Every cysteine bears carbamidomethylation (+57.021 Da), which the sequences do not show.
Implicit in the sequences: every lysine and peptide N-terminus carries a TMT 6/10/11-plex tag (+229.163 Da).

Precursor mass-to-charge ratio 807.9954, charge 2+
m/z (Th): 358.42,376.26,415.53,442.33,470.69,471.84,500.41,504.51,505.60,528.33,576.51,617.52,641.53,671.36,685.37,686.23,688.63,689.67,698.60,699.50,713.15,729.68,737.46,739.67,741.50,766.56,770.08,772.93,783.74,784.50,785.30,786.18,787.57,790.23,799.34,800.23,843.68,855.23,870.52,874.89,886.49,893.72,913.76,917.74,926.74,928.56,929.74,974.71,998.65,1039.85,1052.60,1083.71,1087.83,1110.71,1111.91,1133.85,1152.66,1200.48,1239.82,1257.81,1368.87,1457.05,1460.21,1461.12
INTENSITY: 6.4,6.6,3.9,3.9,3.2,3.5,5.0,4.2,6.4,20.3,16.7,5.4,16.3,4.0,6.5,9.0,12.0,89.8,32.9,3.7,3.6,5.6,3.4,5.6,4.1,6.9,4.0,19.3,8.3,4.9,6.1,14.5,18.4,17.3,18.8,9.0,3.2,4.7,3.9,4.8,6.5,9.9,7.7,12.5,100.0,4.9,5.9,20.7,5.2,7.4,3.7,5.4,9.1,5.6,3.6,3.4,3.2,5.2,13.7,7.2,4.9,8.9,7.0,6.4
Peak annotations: 505.60 = y2; 576.51 = y3; 689.67 = y4; 917.74 = y6; 974.71 = y7; 1087.83 = y8; 1257.81 = y10; 415.53 = b2; 528.33 = b3; 641.53 = b4; 698.60 = b5; 926.74 = b7; 1039.85 = b8; 1110.71 = b9; 1239.82 = b10; 787.57 = y5-NH3; 500.41 = a3; 783.74 = a6; 799.34 = parent-H2O++; 699.50 = b5 iso1
Rank 1: QGLLGIN[Deamidated]IAEK
Estimated probability: 0.99
Close rivals: -
Explained intensity: 60%
Bond coverage: 9 of 10
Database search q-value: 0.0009
From protein: Long-chain specific acyl-CoA dehydrogenase, mitochondrial (Acadl, P51174)
Protein positions: 96-106
Protein's organism: Mus musculus
Measured neutral mass: 1613.976 Da
Order not fixed by the main ion series: I6-N7

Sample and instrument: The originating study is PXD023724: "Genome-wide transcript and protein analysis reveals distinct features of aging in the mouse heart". The origin of the sample is Mus musculus. The sample: strain: Diversity Outbred; material: heart; mixed in run: 10 mice of ages 6, 12 and 18 months, both sexes. Protease: trypsin. Fragmentation was carried out by CID, with Orbitrap Fusion as the instrument. Low-resolution MS/MS; allow 0.5 m/z on fragment masses.